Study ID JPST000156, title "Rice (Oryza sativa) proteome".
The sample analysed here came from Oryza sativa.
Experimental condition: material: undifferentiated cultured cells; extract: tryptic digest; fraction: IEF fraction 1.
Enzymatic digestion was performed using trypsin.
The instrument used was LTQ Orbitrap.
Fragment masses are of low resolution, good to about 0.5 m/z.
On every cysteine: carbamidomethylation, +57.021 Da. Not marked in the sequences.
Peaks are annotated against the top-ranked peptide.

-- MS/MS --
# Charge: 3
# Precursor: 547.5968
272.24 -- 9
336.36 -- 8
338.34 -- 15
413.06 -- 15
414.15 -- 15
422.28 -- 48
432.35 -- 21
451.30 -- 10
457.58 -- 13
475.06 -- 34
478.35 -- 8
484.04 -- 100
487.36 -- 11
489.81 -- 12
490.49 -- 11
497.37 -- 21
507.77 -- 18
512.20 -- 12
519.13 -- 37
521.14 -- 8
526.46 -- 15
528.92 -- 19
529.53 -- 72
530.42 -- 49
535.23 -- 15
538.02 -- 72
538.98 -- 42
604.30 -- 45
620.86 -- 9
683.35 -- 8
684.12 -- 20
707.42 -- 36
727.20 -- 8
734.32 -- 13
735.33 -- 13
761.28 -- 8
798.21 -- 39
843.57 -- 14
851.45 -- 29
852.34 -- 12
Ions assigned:
* 338.34 = y7++
* 422.28 = y9++
* 432.35 = y4
* 475.06 = b11-H2O++
* 484.04 = b11++
* 519.13 = b12++
* 528.92 = y12++
* 604.30 = y6
* 843.57 = y9
Plausible peptides:
1) LVDADAAAAPAAGDAEGR - very likely
Calculated mass: 1639.7802 Da
Mass error: -7.1 ppm
Taxon: Oryza sativa
Order taken from the database: L1-A6, P10-A11, G13-D14, A15-R18